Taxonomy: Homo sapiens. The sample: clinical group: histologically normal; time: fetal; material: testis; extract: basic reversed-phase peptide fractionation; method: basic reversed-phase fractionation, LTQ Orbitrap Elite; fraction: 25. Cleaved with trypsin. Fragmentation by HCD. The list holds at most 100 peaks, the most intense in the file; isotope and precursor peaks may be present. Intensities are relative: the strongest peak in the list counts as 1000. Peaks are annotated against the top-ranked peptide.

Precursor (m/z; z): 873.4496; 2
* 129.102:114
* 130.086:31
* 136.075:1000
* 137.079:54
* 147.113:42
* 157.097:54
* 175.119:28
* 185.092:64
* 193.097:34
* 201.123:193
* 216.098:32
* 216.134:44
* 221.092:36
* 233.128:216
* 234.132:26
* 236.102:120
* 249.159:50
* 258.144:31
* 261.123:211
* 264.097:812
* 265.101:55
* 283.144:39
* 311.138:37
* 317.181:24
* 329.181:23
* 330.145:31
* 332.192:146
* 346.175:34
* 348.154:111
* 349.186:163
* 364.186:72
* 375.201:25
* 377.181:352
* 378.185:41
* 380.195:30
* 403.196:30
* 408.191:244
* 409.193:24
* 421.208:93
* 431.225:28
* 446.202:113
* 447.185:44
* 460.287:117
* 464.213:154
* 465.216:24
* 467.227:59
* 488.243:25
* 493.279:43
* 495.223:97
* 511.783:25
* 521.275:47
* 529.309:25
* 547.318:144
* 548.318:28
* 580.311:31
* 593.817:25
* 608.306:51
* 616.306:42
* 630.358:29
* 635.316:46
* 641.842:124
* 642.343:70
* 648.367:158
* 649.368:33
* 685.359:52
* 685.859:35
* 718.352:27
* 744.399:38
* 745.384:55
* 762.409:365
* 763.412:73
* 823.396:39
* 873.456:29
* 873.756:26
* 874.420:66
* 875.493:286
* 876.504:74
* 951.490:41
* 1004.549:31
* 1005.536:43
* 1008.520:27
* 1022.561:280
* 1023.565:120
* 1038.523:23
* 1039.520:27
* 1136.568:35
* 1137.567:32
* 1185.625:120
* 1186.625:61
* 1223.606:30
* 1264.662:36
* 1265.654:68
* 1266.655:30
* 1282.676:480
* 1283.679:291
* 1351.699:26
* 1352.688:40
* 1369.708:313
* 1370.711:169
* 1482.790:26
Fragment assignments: 129.102 [y1-H2O] | 130.086 [y1-NH3] | 136.075 [imm(Y)] | 137.079 [imm(Y) iso1] | 147.113 [y1] | 157.097 [internal SP-CO] | 185.092 [internal SP] | 201.123 [internal IS] | 216.098 [internal NT] | 216.134 [internal SK] | 233.128 [internal PY-CO] | 234.132 [internal PY-CO iso1] | 236.102 [a2] | 258.144 [y2-NH3] | 261.123 [internal PY] | 264.097 [b2] | 265.101 [b2 iso1] | 283.144 [internal YF-CO] | 311.138 [internal YF] | 317.181 [internal TSK] | 329.181 [internal INT] | 330.145 [internal SPY-H2O] | 332.192 [y3] | 346.175 [internal YIS-H2O] | 348.154 [internal SPY] | 349.186 [a3] | 364.186 [internal YIS] | 375.201 [internal FIN] | 377.181 [b3] | 378.185 [b3 iso1] | 408.191 [internal PYF] | 409.193 [internal PYF iso1] | 431.225 [internal NTSK] | 446.202 [b4-H2O] | 460.287 [y4] | 464.213 [b4] | 465.216 [b4 iso1] | 495.223 [internal SPYF] | 511.783 [y9++] | 521.275 [internal PYFI] | 529.309 [y5-H2O] | 547.318 [y5] | 548.318 [y5 iso1] | 630.358 [y6-H2O] | 635.316 [internal PYFIN] | 641.842 [y11++] | 642.343 [y11++ iso1] | 648.367 [y6] | 649.368 [y6 iso1] | 685.359 [y12++] | 685.859 [y12++ iso1] | 744.399 [y7-H2O] | 745.384 [y7-NH3] | 762.409 [y7] | 763.412 [y7 iso1] | 875.493 [y8] | 876.504 [y8 iso1] | 1004.549 [y9-H2O] | 1005.536 [y9-NH3] | 1022.561 [y9] | 1023.565 [y9 iso1] | 1185.625 [y10] | 1186.625 [y10 iso1] | 1264.662 [y11-H2O] | 1265.654 [y11-NH3] | 1266.655 [y11-NH3 iso1] | 1282.676 [y11] | 1283.679 [y11 iso1] | 1351.699 [y12-H2O] | 1352.688 [y12-NH3] | 1369.708 [y12] | 1370.711 [y12 iso1] | 1482.790 [y13]
Match: [Carbamyl]-GYISPYFINTSKGQK
P(correct): 99%
Modified residues: carbamylation on the N-terminus
Explained intensity: 90%
Backbone bonds with an ion: 12 of 14
From protein: 60 kDa heat shock protein, mitochondrial (HSPD1, P10809)
Precursor neutral mass: 1744.885 Da
Stretches of unproven order: G1-Y2, G13-Q14